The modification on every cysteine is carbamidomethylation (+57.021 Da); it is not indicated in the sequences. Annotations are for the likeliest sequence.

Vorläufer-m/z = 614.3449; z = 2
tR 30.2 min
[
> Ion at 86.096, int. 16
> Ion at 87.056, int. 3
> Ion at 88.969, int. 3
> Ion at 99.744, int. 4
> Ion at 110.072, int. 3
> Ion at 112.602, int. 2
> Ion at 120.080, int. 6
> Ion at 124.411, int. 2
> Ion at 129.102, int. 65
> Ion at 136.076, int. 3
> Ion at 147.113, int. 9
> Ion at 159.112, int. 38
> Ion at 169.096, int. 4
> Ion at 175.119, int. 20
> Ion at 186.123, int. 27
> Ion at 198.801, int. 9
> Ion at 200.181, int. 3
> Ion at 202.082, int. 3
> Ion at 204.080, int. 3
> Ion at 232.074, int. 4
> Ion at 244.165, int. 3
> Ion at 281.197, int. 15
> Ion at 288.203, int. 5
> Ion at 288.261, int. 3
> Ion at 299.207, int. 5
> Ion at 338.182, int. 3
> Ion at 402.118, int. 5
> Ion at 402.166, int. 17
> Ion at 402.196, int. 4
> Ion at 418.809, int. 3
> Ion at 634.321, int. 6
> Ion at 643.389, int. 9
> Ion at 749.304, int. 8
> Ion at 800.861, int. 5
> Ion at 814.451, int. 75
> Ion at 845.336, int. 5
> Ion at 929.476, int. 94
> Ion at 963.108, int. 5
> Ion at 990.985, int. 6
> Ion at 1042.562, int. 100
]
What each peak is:
y1: 175.12
y2: 288.20
y5: 643.39
y7: 814.45
y8: 929.48
y9: 1042.56
b2: 186.12
b3: 299.21
b2-NH3: 169.10
b3-H2O: 281.20
imm L/I: 86.10
imm N: 87.06
Putative peptide: GKLDGNNQLIR
Conf.: 99%
Cleavages seen: 6 of 10; Neutral mass: 1226.675 Da; Stretches of unproven order: G1-K2, G5-N6, N7-L9

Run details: The material is from Schistosoma mansoni. Recorded for this sample: material: esophageal fragment of adult worm; time: adult, 45 days after mouse infection. Proteolysis: trypsin. Mass spectrometer: Q Exactive HF.